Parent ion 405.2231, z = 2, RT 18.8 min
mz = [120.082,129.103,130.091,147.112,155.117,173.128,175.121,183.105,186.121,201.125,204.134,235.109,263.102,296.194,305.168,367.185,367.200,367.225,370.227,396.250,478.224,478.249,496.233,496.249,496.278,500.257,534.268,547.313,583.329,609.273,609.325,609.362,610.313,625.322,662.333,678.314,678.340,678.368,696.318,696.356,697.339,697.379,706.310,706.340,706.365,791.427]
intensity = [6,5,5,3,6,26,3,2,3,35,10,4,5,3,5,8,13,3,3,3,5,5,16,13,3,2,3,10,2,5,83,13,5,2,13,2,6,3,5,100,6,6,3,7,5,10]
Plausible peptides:
- LSIEYGK (99%)
Formula: C37H60N8O12; Error: -1.8 ppm; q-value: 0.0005; Observed mass: 808.432 Da; Order not shown by the fragments: none
Peak labels:
129.10	y1-H2O
147.11	y1
173.13	a2
201.13	b2
204.13	y2
296.19	b3-H2O
305.17	y5++
367.20	y3
478.22	y4-H2O
496.23	y4
609.33	y5
678.34	y6-H2O
696.36	y6

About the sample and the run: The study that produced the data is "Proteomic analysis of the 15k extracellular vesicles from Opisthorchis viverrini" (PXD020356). The material is from Opisthorchis viverrini. 15k EVs trypsin-shaved for surface peptides; sonicated to release cargo; pellet solubilised in Triton X-100/SDS for membrane proteins; SDS-PAGE in-gel digestion; Zip-Tip desalting; nanoLC C18 3-40% acetonitrile gradient; TripleTOF 6600 positive-mode IDA. The sample: material: extracellular vesicles pelleting at 15,000 g (microvesicles); extract: EV cargo (luminal) proteins. Proteolysis: trypsin. The measurements were made on TripleTOF 6600.